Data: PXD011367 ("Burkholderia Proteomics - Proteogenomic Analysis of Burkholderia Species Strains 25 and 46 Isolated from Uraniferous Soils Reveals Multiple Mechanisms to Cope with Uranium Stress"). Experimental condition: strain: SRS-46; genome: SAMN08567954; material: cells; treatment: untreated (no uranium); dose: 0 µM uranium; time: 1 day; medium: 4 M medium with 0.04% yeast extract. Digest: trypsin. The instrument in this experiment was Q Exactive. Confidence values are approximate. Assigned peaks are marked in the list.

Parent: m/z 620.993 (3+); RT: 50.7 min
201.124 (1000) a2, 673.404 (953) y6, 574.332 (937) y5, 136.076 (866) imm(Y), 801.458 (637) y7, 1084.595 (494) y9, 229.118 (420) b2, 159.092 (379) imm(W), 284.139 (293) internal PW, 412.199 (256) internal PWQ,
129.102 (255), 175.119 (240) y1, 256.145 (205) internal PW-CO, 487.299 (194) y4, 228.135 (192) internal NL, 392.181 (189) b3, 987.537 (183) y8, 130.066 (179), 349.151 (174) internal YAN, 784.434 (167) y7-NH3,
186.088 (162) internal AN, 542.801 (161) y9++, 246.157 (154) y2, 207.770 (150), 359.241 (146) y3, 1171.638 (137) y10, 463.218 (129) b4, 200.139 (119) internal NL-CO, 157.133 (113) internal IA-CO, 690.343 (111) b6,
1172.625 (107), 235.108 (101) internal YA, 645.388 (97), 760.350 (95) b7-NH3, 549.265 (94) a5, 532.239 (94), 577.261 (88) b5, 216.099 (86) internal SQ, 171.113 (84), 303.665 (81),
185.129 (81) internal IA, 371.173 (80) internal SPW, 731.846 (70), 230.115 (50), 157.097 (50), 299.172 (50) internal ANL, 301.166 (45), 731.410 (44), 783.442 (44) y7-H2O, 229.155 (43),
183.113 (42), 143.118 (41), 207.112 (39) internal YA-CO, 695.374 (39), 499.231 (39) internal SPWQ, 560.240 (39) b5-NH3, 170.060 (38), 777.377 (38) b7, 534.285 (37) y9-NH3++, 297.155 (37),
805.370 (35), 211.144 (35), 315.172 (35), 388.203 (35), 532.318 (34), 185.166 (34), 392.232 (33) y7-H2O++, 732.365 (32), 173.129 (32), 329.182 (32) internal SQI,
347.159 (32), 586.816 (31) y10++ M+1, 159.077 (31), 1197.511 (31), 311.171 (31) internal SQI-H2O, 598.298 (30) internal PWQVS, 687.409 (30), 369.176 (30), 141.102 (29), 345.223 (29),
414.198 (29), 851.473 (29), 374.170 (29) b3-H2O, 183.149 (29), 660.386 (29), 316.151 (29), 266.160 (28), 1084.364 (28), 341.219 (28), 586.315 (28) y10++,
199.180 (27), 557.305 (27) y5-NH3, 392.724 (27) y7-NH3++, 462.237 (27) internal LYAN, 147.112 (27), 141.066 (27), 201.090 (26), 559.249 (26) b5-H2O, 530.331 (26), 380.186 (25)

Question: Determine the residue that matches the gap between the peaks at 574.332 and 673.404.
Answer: The spacing of 99.072 matches valine (V), whose residue mass is 99.068.

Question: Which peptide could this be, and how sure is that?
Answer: DLYANLSPWQVSQIAR - almost certain

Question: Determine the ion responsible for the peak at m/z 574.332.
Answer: m/z 574.332 represents y5, namely the last 5 residues (SQIAR), charge 1+.

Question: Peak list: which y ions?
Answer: y1, y2, y3, y4, y5, y6, y7, y8, y9 and y10.

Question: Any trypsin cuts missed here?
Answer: Count: 0.

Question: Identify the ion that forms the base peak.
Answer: The ion a2 accounts for m/z 201.124: the first 2 residues (DL), charge 1+, minus CO.